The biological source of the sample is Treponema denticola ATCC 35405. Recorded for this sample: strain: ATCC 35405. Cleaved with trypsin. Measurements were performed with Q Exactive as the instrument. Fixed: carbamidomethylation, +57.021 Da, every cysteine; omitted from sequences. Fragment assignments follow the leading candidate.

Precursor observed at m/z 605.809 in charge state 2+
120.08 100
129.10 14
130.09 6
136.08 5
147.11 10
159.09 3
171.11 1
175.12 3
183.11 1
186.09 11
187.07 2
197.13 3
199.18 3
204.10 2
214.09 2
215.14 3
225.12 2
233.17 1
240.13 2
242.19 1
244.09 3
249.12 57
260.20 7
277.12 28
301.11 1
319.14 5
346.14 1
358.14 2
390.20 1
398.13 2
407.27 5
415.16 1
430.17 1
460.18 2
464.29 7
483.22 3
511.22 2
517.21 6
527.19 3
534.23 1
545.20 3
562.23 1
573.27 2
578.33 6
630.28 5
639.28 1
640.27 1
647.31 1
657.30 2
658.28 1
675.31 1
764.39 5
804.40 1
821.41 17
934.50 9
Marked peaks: 147.11 [y1 +K] | 260.20 [y2 +L] | 407.27 [y3 +F] | 464.29 [y4 +G] | 578.33 [y5 +N] | 764.39 [y7 +GE] | 821.41 [y8 +G] | 934.50 [y9 +L] | 277.12 [b2 +FE] | 390.20 [b3 +L] | 129.10 [y1-H2O] | 130.09 [y1-NH3] | 242.19 [y2-H2O] | 804.40 [y8-NH3] | 249.12 [a2] | 171.11 [internal LG] | 187.07 [internal GE] | 244.09 [internal EN] | 301.11 [internal GEN] | 319.14 [internal NGF] | 358.14 [internal GGEN] | 120.08 [imm. F]
Best hit: FELGGENGFLK
P(correct): 0.99
PTMs: none; Calculated monoisotopic mass: 1209.6030 Da; Cleavages seen: 8 of 10; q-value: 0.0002; Taxon: Treponema denticola; Precursor neutral mass: 1209.603 Da